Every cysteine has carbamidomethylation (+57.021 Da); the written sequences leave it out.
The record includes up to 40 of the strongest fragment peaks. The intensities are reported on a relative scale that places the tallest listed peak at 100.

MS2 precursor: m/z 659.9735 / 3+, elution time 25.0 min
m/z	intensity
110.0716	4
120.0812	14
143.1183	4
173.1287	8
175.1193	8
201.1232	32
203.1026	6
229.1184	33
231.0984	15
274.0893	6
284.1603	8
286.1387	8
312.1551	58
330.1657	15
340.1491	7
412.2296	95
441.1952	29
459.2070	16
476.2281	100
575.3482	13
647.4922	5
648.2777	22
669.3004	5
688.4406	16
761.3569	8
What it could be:
1. [Formyl]-SLTELDLSDNTLGDPGM[Oxidation]R: less likely
Neutral mass: 1976.899 Da
Fragment ions:
175.12  y1
476.23  y4
648.28  y6
761.36  y7
229.12  b2
330.17  b3
459.21  b4
412.23  y4-CH4SO
312.16  b3-H2O
441.20  b4-H2O
669.30  b6-H2O
201.12  a2
203.10  int(TE-CO)
231.10  int(TE)
286.14  int(LGD)

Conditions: Species of origin: Mus musculus. The digest was prepared with trypsin. How were the spectra acquired? On Q Exactive HF, using HCD.